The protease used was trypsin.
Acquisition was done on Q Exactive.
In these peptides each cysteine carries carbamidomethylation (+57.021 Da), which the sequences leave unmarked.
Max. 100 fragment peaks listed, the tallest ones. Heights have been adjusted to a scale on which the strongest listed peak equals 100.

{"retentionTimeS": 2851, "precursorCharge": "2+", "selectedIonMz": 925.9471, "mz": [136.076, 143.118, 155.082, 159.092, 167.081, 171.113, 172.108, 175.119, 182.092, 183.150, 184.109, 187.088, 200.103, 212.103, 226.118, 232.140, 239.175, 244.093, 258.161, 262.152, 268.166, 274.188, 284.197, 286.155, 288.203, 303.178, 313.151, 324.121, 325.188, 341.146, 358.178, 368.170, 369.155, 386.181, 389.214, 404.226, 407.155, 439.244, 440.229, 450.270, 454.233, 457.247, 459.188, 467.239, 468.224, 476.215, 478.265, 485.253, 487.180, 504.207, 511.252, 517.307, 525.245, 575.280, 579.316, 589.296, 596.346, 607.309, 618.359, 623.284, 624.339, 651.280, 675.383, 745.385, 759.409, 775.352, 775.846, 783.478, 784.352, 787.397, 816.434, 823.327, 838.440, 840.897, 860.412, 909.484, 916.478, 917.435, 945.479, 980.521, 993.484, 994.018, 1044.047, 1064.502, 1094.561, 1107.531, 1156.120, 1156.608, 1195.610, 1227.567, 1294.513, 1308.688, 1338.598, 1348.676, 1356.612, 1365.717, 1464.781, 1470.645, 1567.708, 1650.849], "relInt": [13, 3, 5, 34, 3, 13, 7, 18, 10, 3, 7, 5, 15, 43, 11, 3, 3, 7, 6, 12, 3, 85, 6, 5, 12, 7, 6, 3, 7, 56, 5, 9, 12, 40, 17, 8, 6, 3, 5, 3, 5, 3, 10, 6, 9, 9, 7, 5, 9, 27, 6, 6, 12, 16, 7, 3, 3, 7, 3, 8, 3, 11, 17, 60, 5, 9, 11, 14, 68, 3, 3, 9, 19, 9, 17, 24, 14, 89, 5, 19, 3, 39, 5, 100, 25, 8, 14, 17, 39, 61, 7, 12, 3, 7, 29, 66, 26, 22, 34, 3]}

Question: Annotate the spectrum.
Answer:
- 136.08: immonium Y
- 143.12: a2
- 171.11: b2
- 175.12: y1
- 184.11: PN-CO internal
- 212.10: PN internal
- 244.09: NE internal
- 268.17: GLP internal
- 274.19: y2
- 284.20: b3
- 325.19: LPN internal
- 341.15: PNE internal
- 389.21: y3
- 407.16: NEY internal
- 454.23: LPNE internal
- 478.27: b5-NH3
- 504.21: PNEY internal
- 575.28: y5
- 607.31: b6-NH3
- 624.34: b6
- 651.28: PNEYF internal
- 745.39: y7
- 759.41: a7
- 775.35: y14-H2O(2+)
- 775.85: y14-NH3(2+)
- 784.35: y14(2+)
- 787.40: b7
- 840.90: y15(2+)
- 860.41: y8
- 917.44: y9
- 1064.50: y10
- 1227.57: y11
- 1338.60: y12-H2O
- 1356.61: y12
- 1470.65: y13
- 1567.71: y14

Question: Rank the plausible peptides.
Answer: IGLPNEYFGDGLADDVR
Certainty: 99%

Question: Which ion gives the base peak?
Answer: m/z: 1064.502 | Ion: y10 | Description: the last 10 residues (FGDGLADDVR), charge 1+

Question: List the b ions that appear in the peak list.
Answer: b2, b3, b6 and b7.